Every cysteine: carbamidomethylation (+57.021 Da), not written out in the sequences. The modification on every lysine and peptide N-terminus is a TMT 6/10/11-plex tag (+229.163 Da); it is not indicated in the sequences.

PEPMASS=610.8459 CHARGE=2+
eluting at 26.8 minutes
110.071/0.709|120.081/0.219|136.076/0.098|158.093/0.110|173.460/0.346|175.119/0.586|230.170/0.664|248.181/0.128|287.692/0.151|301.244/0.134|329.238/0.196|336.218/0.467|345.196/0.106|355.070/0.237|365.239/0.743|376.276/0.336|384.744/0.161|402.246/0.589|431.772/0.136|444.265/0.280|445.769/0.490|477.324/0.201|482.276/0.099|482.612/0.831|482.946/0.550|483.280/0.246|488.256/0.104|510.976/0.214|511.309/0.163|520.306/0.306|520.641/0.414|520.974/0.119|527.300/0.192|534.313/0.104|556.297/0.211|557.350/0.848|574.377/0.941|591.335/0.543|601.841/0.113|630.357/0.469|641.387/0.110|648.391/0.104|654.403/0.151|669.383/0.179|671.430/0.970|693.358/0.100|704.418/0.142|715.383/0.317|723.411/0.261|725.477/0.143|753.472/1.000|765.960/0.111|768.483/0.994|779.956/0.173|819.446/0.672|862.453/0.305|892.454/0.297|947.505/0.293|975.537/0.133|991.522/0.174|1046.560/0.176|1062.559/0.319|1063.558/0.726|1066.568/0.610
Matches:
* VFDLDQVR (confidence 99%)
Formula: C52[13C]4H90N13[15N]O16 | Mass error: +0.7 ppm | Cleavages seen: 6 of 7 | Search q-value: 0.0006 | Source protein: Dynein axonemal heavy chain 10 (DNAH10, Q8IVF4) | Residues: 4214-4221 | Taxon: Homo sapiens | Observed mass: 1219.677 Da | Order taken from the database: F2-D3
Matched peaks:
110.071/0.709 [?]|120.081/0.219 [F immonium]|136.076/0.098 [?]|158.093/0.110 [y1-NH3]|173.460/0.346 [?]|175.119/0.586 [y1]|230.170/0.664 [cleaved tag]|248.181/0.128 [?]|287.692/0.151 [?]|301.244/0.134 [a1]|329.238/0.196 [b1]|336.218/0.467 [?]|345.196/0.106 [?]|355.070/0.237 [?]|365.239/0.743 [?]|376.276/0.336 [?]|384.744/0.161 [?]|402.246/0.589 [y3]|431.772/0.136 [?]|444.265/0.280 [?]|445.769/0.490 [?]|477.324/0.201 [?]|482.276/0.099 [?]|482.612/0.831 [?]|482.946/0.550 [?]|483.280/0.246 [?]|488.256/0.104 [?]|510.976/0.214 [?]|511.309/0.163 [?]|520.306/0.306 [?]|520.641/0.414 [?]|520.974/0.119 [?]|527.300/0.192 [?]|534.313/0.104 [?]|556.297/0.211 [?]|557.350/0.848 [?]|574.377/0.941 [?]|591.335/0.543 [b3]|601.841/0.113 [parent-H2O 2+]|630.357/0.469 [y5]|641.387/0.110 [?]|648.391/0.104 [?]|654.403/0.151 [?]|669.383/0.179 [?]|671.430/0.970 [?]|693.358/0.100 [?]|704.418/0.142 [b4]|715.383/0.317 [?]|723.411/0.261 [?]|725.477/0.143 [?]|753.472/1.000 [?]|765.960/0.111 [?]|768.483/0.994 [?]|779.956/0.173 [?]|819.446/0.672 [b5]|862.453/0.305 [?]|892.454/0.297 [y7]|947.505/0.293 [b6]|975.537/0.133 [?]|991.522/0.174 [?]|1046.560/0.176 [?]|1062.559/0.319 [?]|1063.558/0.726 [?]|1066.568/0.610 [?]

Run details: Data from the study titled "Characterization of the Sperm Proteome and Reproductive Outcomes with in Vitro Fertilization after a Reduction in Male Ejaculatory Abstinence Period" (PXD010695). Derived from Homo sapiens. The study asks why semen from a short ejaculatory abstinence gives better sperm quality and IVF outcomes. Normal men gave a semen sample after 3–7 days of abstinence and a second one after 1–3 hours, and sperm proteomes and protein lysine modifications were compared between the two abstinence periods. Enzyme: trypsin. Spectra were acquired by HCD fragmentation; the instrument was Orbitrap Fusion.